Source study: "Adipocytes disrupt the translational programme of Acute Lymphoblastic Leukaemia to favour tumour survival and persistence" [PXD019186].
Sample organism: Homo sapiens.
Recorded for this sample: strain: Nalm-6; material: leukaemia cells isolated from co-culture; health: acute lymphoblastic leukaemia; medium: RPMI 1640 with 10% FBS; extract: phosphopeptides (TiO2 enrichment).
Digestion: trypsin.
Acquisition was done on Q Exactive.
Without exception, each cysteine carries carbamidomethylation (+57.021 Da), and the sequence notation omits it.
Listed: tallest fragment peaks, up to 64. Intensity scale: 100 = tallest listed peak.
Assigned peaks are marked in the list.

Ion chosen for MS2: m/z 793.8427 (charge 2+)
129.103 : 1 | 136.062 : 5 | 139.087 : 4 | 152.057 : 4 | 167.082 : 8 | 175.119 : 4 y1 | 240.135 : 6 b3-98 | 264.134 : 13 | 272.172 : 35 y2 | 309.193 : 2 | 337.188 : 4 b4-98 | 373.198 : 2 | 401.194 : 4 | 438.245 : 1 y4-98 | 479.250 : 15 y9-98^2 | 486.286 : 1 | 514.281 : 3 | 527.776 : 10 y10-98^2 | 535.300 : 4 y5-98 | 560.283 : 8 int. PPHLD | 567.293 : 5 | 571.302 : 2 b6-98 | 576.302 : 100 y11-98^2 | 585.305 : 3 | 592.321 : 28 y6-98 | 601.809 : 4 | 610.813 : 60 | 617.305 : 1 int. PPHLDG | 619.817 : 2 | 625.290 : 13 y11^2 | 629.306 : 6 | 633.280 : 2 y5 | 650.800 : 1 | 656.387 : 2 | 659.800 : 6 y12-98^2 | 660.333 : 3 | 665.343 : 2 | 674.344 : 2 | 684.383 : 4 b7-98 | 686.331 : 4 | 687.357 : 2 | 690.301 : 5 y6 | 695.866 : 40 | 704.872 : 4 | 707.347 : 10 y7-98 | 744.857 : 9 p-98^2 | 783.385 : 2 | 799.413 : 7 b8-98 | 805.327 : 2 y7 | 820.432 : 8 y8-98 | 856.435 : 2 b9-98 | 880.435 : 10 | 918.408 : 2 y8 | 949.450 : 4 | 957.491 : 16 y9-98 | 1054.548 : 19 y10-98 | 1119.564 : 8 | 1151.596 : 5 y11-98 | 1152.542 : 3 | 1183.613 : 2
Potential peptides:
1. AVS[+79.9663]PPHLDGPPS[+79.9663]PR [high, 99%]
Formula: C63H101N19O25P2
Calculated mass: 1585.6691 Da
Precursor mass error: +1.1 ppm
Backbone bonds with an ion: 7 of 13
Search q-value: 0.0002
Organism: Homo sapiens
Residues whose order the peaks leave open: A1-S3, P4-H6, P10-S12